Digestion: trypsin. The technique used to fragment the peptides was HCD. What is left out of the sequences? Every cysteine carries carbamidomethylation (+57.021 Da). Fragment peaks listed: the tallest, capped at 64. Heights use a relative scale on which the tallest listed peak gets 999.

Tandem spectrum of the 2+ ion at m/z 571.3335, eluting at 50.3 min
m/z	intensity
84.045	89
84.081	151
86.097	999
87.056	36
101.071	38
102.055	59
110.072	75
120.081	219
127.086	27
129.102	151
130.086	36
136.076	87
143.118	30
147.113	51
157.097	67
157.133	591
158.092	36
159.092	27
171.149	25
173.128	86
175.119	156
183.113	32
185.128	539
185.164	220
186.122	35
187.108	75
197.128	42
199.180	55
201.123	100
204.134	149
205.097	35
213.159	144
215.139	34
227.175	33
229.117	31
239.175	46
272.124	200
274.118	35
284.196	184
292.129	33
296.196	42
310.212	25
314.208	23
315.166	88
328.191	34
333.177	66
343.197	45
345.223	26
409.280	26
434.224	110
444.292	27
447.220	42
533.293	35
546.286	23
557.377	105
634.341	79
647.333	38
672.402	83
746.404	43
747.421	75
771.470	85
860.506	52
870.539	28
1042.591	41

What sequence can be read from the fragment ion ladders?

The precursor sits at m/z 571.3335 with charge 2+, so the neutral mass is 1140.652 Da.

The y series goes from the C-terminus, and its starting value is water plus a proton (19.018):
y1 175.119: +156.101 = R
y3 345.223: +170.104 = perhaps A + V, or G + L/I (order unknown)
y4 444.292: +99.069 = V
y5 557.377: +113.085 = L/I
y6 672.402: +115.025 = D
y7 771.470: +99.068 = V
y8 870.539: +99.069 = V
y10 1042.591: +172.052 = perhaps D + G (order unknown)
End of the y ladder to MH+: 99.07 = V

b series read N-terminus first; origin at a proton (1.007):
b? 157.097: +156.090 = perhaps R, or G + V (order unknown)
b? 272.124: +115.027 = D

b 157.097 plus y 1042.591 differs from the neutral mass plus two protons by 57.02 = G

Reading, N- to C-terminus: VGDVVDLV[170.104 Da]R (unresolved stretches are given as masses). I and L are not distinguished.

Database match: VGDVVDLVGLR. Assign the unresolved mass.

- GL: calculated 170.106, observed 170.104
Calculated mass 1140.650 Da; observed 1140.652 Da.

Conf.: 99%
Labelled peaks:
175.119: y1
345.223: y3
444.292: y4
557.377: y5
672.402: y6
771.470: y7
870.539: y8
1042.591: y10
157.097: b2
272.124: b3
158.092: y1-NH3
328.191: y6-NH3^2
129.102: a2
86.097: immonium L/I
Likely co-fragmented peptide: AIVIVTVNEGK (2+, m/z 571.84): y1 147.113, b2 185.128, y2 204.134, b3 284.196, y3 333.177, y4 447.220, y5 546.286, y6 647.333, y7 746.404